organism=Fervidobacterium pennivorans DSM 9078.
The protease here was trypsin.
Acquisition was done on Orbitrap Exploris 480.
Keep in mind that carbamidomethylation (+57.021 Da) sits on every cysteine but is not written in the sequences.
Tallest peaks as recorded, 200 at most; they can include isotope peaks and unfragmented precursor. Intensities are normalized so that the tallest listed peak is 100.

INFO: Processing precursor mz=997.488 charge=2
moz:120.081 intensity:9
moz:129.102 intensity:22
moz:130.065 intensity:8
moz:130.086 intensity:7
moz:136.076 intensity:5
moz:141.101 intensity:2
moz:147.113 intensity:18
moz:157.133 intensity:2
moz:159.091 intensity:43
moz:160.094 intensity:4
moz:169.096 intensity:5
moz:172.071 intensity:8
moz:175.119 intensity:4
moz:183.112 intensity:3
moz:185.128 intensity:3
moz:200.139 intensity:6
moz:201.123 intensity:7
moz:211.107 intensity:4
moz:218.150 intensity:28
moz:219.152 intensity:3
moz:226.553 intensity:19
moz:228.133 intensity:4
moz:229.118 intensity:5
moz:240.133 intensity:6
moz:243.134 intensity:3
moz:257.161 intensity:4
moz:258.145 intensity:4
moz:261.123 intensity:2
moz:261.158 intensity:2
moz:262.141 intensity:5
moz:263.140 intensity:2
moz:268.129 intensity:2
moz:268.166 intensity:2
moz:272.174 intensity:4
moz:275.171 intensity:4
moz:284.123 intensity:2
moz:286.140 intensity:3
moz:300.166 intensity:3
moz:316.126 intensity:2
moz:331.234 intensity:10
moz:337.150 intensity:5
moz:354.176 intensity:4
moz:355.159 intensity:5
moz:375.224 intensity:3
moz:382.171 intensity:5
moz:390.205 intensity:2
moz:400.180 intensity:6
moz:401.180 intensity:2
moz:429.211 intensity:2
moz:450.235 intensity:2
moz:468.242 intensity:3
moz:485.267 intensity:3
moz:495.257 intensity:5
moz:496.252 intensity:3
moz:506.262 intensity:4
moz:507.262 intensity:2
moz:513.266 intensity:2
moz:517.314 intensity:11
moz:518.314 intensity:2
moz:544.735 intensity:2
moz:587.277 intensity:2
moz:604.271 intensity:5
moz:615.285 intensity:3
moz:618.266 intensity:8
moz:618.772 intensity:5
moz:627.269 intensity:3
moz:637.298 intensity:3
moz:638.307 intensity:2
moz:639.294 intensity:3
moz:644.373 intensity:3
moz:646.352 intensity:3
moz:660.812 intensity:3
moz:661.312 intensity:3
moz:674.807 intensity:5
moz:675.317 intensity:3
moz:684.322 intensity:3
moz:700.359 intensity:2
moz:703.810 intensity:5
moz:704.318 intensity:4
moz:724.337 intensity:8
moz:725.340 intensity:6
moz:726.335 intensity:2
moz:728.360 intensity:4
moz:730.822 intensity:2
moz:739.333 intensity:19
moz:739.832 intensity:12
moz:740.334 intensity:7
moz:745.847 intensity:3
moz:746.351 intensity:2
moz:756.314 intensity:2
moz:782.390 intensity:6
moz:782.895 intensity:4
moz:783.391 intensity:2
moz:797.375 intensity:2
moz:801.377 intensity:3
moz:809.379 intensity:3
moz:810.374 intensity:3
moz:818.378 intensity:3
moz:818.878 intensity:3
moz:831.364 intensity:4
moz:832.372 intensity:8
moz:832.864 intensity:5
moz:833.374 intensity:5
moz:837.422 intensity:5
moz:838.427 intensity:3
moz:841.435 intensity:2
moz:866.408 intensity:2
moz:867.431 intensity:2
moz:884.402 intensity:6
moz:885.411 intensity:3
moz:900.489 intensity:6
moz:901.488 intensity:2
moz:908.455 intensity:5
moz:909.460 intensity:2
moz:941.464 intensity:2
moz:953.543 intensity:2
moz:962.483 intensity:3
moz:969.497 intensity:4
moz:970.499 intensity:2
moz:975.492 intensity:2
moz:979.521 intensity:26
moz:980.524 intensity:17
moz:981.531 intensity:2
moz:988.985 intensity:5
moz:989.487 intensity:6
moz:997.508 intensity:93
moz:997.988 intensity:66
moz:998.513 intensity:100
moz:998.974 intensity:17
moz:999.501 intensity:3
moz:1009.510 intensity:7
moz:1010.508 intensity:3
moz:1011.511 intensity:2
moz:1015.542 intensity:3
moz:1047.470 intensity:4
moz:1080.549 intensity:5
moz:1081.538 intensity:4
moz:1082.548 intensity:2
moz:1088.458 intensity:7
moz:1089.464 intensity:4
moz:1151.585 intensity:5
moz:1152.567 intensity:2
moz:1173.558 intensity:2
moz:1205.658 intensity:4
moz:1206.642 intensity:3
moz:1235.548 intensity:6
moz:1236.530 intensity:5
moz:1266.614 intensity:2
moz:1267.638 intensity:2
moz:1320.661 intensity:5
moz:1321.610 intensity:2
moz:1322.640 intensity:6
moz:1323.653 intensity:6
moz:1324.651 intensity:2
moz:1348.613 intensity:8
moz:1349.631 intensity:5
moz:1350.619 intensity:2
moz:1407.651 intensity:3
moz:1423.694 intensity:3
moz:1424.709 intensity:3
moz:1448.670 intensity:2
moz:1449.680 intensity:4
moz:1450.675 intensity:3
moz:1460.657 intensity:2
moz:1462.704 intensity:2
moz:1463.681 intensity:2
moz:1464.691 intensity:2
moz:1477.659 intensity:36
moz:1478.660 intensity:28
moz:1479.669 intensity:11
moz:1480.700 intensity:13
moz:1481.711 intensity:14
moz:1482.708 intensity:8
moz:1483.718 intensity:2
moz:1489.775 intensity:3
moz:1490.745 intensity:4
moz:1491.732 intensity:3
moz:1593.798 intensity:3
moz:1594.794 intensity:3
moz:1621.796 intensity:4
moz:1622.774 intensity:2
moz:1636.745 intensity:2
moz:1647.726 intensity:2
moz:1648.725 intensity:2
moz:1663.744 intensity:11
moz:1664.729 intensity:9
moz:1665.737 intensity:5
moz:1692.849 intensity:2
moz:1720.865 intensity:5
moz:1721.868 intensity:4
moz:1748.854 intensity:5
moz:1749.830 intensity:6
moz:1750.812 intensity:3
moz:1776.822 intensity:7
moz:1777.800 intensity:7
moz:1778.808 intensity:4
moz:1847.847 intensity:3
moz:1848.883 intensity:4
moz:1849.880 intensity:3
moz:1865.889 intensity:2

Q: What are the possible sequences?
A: APFDERDQEFLEWIAK [high, 99%]

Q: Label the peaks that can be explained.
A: imm F = 120.081, y1-H2O = 129.102, y1-NH3 = 130.086, a2 = 141.101, y1 = 147.113, internal IA-CO = 157.133, imm W = 159.091, imm W isotope = 160.094, b2 = 169.096, internal IA = 185.128, y2-H2O = 200.139, y2-NH3 = 201.123, y2 = 218.150, y2 isotope = 219.152, internal LE = 243.134, internal FL = 261.158, internal EW = 316.126, y3 = 331.234, internal EFL = 390.205, internal DER = 401.180, internal LEW = 429.211, y4 = 517.314, y4 isotope = 518.314, b9 2+ = 544.735, b10 2+ = 618.266, b10 2+ isotope = 618.772, y5 = 646.352, b11 2+ = 674.807, b12-NH3 2+ = 730.822, b12 2+ = 739.333, b12 2+ isotope = 739.832, b12 2+ 2nd isotope = 740.334, y12 2+ = 782.390, y12 2+ isotope = 782.895, y12 2+ 2nd isotope = 783.391, b7 = 831.364, b13 2+ = 832.372, prec-NH3 2+ = 988.985, prec-NH3 2+ isotope = 989.487, b9 = 1088.458, b9 isotope = 1089.464, b11 = 1348.613, b12 = 1477.659, b12 isotope = 1478.660, b12 2nd isotope = 1479.669, b13 = 1663.744, b14 = 1776.822, b15 = 1847.847

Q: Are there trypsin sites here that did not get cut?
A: The enzyme failed to cut after R6, giving a count of 1.

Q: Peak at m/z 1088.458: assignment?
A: Ion b9 is the peak at m/z 1088.458: the first 9 residues (APFDERDQE), charge 1+.